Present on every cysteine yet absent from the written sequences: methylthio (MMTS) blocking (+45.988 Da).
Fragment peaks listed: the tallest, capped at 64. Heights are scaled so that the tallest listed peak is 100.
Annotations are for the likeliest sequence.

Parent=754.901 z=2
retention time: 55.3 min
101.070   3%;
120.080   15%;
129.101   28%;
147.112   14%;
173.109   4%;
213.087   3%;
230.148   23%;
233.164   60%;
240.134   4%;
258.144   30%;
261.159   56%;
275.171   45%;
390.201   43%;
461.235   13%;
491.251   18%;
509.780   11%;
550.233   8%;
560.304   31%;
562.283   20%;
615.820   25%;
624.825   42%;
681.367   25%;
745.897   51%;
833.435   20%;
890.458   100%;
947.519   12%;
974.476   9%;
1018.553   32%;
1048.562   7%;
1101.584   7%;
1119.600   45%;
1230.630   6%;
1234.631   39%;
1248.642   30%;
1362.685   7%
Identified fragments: 147.112 y1 +K; 275.171 y2 +Q; 461.235 y4 +AD; 562.283 y5 +T; 833.435 y8 +SAL; 890.458 y9 +G; 1018.553 y10 +K; 509.780 y10++; 1248.642 y12 +ET; 624.825 y12++; 681.367 y13++ +L; 261.159 b2 +FL; 390.201 b3 +E; 491.251 b4 +T; 947.519 b9; 1048.562 b10 +T; 1119.600 b11 +A; 560.304 b11++; 1234.631 b12 +D; 1362.685 b13 +Q; 129.101 y1-H2O; 258.144 y2-NH3; 1230.630 y12-H2O; 615.820 y12-H2O++; 1101.584 b11-H2O; 233.164 a2; 745.897 precursor-H2O++; 230.148 int. TK; 101.070 Imm-Q; 120.080 Imm-F
Match: FLETKGSALTADQK
Chance of being right: 99%
Other contenders: none
Modified residues: none | Formula: C66H109N17O23 | Theoretical neutral mass: 1507.7882 Da | Share of listed intensity explained: 97% | Bond coverage: 11 of 13 | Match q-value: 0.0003 | Measured neutral mass: 1507.787 Da | Residues the ladder does not order: S7-L9

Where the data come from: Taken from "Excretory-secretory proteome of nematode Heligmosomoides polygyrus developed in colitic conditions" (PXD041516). The specimen is from Heligmosomoides polygyrus bakeri. Sample conditions: material: excretory-secretory products; time: L4 stage (6 days post infection). The proteins had been digested by trypsin. Note that the instrument was LTQ Orbitrap Elite.